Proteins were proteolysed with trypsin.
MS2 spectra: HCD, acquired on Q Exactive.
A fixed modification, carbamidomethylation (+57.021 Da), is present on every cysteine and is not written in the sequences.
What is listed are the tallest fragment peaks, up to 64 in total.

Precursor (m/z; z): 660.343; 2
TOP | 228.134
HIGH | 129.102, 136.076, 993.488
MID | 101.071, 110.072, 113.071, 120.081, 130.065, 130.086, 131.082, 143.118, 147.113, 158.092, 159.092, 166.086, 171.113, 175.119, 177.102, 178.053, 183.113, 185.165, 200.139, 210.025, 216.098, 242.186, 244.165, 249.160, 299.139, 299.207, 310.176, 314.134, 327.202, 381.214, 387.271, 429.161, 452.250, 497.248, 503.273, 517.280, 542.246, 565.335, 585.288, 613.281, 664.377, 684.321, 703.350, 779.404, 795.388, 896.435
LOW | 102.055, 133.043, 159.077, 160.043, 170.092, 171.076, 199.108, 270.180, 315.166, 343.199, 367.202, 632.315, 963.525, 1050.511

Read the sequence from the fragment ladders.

For precursor m/z 660.343 and charge 2+: neutral mass 1318.671 Da.

y series from the C-terminal end, starting value H2O + H+ (19.018):
y1 147.113: +128.095 = K
y2 310.176: +163.063 = Y
y3 381.214: +71.038 = A
y4 452.250: +71.036 = A
y5 565.335: +113.085 = L/I
y7 795.388: +230.053 = maybe D + D
y8 896.435: +101.047 = T
y9 993.488: +97.053 = P
Taking the last y ion from MH+ leaves 326.19 = unidentified residues

b series, read from the N-terminus, beginning at a proton (1.007):
b(n) 228.134: +227.127 = a gap that may be A + R, or L/I + N, or Q + V (this step gives no order)
b(n) 327.202: +99.068 = V

Result: {227.127}VPT{230.053}LAAYK, incomplete where a mass is shown. Read L as L or I.

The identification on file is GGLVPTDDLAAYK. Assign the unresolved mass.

GGL accounts for the 227.127 gap (calc. 227.127).
DD accounts for the 230.053 gap (calc. 230.054).
The whole peptide comes to 1318.677 Da, against 1318.671 measured.

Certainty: 0.99
Fragment annotation: y1-H2O (129.102), y1-NH3 (130.086), imm(Y) (136.076), internal GL-CO (143.118), y1 (147.113), internal GL (171.113), internal PT (199.108), a3 (200.139), b3 (228.134), internal GLV (270.180), a4 (299.207), y2 (310.176), internal PTD (314.134), b4 (327.202), y3 (381.214), internal PTDD (429.161), y4 (452.250), y9++ (497.248), internal PTDDL (542.246), y5 (565.335), internal PTDDLA (613.281), y7 (795.388), y8 (896.435), y9 (993.488)